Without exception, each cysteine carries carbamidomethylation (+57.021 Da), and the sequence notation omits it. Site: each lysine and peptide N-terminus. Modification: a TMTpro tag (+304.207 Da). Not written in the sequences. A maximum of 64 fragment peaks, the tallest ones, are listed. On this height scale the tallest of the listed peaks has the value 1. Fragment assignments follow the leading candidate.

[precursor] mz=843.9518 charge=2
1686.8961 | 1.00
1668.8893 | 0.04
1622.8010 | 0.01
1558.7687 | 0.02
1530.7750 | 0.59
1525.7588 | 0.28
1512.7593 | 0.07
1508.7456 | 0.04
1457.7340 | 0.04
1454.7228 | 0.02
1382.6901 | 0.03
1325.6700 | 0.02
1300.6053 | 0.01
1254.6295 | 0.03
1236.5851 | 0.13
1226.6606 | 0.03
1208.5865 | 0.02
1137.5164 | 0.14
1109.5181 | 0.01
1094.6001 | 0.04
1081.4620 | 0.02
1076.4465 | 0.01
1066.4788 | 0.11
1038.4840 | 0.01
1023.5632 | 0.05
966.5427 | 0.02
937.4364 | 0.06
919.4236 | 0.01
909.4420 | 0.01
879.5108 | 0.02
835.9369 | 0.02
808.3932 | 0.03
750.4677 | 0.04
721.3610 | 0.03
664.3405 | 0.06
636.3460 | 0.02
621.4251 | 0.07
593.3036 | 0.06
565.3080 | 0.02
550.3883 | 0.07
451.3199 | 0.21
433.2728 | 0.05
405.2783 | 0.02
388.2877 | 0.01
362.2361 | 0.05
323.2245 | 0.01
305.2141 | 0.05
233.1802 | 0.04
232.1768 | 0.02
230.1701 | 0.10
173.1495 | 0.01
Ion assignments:
mz,ion
451.3199,y1
550.3883,y2
621.4251,y3
750.4677,y4
879.5108,y5
966.5427,y6
1023.5632,y7
1094.6001,y8
1254.6295,y9
1325.6700,y10
362.2361,b1
433.2728,b2
593.3036,b3
664.3405,b4
721.3610,b5
808.3932,b6
937.4364,b7
1066.4788,b8
1137.5164,b9
1236.5851,b10
919.4236,b7-H2O
405.2783,a2
565.3080,a3
636.3460,a4
909.4420,a7
1038.4840,a8
1109.5181,a9
1208.5865,a10
1686.8961,p
305.2141,whole tag
Best hit: GACAGSEEAVK
Match confidence: high, 99%
Calculated mass: 1685.8904 Da
Mass error: -0.8 ppm
Cleavages seen: 10 of 10
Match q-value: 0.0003
Measured neutral mass: 1685.889 Da
Residues whose order the peaks leave open: none

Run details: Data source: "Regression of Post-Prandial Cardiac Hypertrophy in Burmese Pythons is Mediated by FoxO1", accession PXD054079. The sample material stems from Python bivittatus. Recorded for this sample: material: heart ventricle tissue; mixed: pooled feeding timepoints (TMT multiplex). The digesting enzyme was trypsin. Acquisition was done on Q Exactive HF-X. Processing: isotope clusters collapsed and converted to charge 1; other peaks left as measured.